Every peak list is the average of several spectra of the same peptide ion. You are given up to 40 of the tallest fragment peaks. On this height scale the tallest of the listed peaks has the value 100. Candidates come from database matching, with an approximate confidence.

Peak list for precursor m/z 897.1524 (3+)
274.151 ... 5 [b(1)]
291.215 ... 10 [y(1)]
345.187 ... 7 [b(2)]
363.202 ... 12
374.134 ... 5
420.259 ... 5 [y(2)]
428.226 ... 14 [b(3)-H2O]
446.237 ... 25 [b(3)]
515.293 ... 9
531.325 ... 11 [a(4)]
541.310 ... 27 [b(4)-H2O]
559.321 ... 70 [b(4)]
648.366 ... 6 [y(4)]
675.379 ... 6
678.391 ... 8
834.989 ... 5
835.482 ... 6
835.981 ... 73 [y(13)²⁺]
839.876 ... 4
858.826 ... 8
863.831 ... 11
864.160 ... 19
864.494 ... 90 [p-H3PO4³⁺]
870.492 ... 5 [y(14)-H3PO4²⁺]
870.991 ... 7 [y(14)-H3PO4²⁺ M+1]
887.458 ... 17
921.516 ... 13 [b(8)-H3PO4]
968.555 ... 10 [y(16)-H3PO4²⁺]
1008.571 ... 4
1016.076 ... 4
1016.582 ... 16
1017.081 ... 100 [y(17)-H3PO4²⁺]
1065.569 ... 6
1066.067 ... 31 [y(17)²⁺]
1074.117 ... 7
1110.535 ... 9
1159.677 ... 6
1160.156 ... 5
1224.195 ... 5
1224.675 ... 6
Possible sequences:
1. [+144.1021]-EATLPPVS[+79.9663]PPK[+144.1021]AALSVDEVEK[+144.1021], probability 95%
2. [+144.1021]-EATLPPVSPPK[+144.1021]AALS[+79.9663]VDEVEK[+144.1021], probability 5%
The peaks do not settle the modification site.
Mods: an iTRAQ 4-plex tag on the N-terminus, phosphorylation on S8, an iTRAQ 4-plex tag on K11 and an iTRAQ 4-plex tag on K21
Formula: C109[13C]9H198N26[15N]3O39P
Matched intensity: 74%
Bonds covered: 8 of 20
From protein: Eukaryotic translation initiation factor 4 gamma 1 (Eif4g1, Q6NZJ6)
Order taken from the database: P5-S8, P9-D17, E18-V19

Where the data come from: The specimen is from Mus musculus. Fragment ions were generated by HCD.